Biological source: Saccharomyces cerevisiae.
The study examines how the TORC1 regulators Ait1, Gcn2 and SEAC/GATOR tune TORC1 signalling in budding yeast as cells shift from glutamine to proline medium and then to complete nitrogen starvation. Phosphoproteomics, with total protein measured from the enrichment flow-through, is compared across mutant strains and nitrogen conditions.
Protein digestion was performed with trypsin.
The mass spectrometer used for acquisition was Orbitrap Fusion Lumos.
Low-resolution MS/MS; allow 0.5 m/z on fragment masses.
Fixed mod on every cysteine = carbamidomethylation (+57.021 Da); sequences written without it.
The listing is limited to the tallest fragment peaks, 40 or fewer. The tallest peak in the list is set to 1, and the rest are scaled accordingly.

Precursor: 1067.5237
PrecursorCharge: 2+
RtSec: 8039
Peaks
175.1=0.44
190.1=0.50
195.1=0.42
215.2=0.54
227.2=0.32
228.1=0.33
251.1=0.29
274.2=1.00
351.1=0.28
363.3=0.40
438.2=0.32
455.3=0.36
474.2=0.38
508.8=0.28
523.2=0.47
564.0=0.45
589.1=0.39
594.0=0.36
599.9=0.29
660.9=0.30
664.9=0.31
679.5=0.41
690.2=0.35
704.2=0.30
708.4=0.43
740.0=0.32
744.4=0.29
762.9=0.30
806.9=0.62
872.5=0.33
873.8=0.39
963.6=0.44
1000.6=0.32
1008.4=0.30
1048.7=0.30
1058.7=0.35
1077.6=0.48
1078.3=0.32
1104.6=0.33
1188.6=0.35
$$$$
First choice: LEIS[Phospho]PPVLQNPNEFSDVR
Reliability: 90%
Modified residues: phosphorylation on S4
Elemental formula: C91H145N24O33P
Calculated mass: 2133.0144 Da
Mass error: +8.7 ppm
Explained intensity: 24%
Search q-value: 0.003
Residues the ladder does not order: L1-S4, P5-Q9, P11-D16
Peak annotations: 274.2 [y2], 215.2 [a2], 1077.6 [y9], 523.2 [b4], 175.1 [y1], 963.6 [y8], 1058.7 [prec-H2O 2+]